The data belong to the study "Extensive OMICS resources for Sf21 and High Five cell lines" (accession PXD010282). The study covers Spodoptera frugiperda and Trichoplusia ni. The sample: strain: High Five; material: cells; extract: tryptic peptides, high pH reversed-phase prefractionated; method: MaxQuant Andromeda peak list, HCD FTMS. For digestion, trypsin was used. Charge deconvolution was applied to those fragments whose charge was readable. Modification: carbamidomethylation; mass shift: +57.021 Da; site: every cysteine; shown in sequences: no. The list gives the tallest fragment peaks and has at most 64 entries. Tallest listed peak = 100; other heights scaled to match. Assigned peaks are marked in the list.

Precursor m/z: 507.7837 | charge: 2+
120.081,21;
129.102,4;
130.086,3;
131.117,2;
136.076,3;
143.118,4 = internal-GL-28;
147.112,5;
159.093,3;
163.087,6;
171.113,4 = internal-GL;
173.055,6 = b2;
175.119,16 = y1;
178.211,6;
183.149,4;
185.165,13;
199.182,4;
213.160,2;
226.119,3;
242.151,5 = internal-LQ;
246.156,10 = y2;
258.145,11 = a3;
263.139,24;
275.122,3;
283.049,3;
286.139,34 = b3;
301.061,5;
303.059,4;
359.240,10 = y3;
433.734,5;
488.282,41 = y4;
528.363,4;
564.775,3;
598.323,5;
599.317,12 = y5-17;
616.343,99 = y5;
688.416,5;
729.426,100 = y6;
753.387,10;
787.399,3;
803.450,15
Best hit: DGLLQELAR
Chance of being right: 99%
Modified residues: none | Calculated mass: 1013.5506 Da | Share of listed intensity explained: 68% | Cleavages seen: 7 of 8 | From protein: Nuclear protein localization protein 4 homolog isoform X1 (LOC113494870, A0A7E5VLJ8) | Protein positions: 315-323 | Organism: Trichoplusia ni | Measured neutral mass: 1013.553 Da